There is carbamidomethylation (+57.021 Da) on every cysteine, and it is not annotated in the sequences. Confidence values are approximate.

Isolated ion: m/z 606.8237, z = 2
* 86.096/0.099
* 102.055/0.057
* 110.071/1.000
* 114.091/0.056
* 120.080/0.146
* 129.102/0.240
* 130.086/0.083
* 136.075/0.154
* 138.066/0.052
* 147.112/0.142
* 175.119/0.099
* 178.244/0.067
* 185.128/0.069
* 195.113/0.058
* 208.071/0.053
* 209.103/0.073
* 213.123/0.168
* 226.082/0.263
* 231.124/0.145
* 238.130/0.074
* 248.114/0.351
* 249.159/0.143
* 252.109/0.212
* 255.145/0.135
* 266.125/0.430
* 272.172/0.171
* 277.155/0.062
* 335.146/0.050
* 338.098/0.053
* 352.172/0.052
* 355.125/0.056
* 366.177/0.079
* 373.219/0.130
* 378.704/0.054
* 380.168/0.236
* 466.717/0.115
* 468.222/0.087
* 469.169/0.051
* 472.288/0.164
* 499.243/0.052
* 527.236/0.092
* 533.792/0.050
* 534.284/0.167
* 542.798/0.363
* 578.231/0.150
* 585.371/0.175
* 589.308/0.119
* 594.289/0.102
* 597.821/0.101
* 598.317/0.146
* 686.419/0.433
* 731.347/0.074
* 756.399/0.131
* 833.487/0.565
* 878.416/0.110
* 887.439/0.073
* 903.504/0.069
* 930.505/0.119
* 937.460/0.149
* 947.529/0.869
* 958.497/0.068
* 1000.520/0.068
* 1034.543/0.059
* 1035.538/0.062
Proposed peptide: [Acetyl]-VALMHSGNLTK
Conf.: very low
Not ruled out: none
Measured neutral mass: 1211.633 Da
Fragment annotation: 110.071 imm(H) | 129.102 y1-H2O | 213.123 b2 | 147.112 y1 | 756.399 y7 | 597.821 precursor-H2O^2+ | 86.096 imm(L/I) | 130.086 y1-NH3 | 887.439 y8 | 185.128 a2 | 1000.520 y9 | 195.113 b2-H2O | 114.091 a1 | 378.704 y7^2+

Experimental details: The sample under study is from Prevotella intermedia ATCC 25611 = DSM 20706. Prevotella intermedia was fractionated into membrane, soluble, detergent-extracted inner membrane and outer membrane vesicle samples to characterise its O-glycoproteome. Some membrane and vesicle samples were partially deglycosylated with trifluoromethanesulfonic acid. Proteins were separated by SDS-PAGE into 12 gel segments, digested and analysed by LC-MS/MS. Conditions of this sample: strain: ATCC 25611. Proteolysis: trypsin. The instrument used was Orbitrap Fusion Lumos.